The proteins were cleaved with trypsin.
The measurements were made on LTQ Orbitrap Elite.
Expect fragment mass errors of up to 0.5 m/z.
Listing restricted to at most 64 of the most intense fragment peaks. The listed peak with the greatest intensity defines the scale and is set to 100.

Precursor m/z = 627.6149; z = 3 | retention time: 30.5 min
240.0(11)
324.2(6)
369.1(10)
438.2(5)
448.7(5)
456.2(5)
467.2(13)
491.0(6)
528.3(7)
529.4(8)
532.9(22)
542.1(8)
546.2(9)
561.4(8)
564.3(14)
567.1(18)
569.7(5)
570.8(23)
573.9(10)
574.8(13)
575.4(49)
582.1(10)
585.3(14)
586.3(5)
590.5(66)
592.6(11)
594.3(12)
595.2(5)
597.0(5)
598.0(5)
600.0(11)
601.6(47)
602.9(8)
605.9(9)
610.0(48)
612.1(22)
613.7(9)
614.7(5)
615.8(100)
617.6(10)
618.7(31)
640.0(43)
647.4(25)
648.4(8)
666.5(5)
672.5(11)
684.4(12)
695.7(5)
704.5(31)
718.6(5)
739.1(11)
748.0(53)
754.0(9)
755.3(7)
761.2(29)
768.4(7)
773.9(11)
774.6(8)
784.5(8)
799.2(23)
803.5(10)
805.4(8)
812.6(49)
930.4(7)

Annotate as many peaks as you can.
mz,ion
546.2,y(5)
647.4,y(6)
324.2,y(6)(2+)
805.4,y(8)
467.2,y(9)(2+)
532.9,y(10)(2+)
590.5,y(11)(2+)
640.0,y(12)(2+)
704.5,y(13)(2+)
748.0,y(14)(2+)
812.6,y(15)(2+)
542.1,y(15)(3+)
528.3,y(5)-H2O
803.5,y(15)-H2O(2+)
240.0,b(2)-H2O
369.1,b(3)-H2O
456.2,b(4)-H2O
585.3,b(5)-H2O
684.4,b(6)-H2O
799.2,b(7)-H2O
930.4,b(8)-H2O
773.9,b(14)-H2O(2+)
586.3,b(5)-H2O iso1
648.4,y(6) iso1

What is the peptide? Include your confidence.
EQESEVDMKSATDNAAR [high]

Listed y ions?
y5, y6, y8, y9, y10, y11, y12, y13, y14 and y15.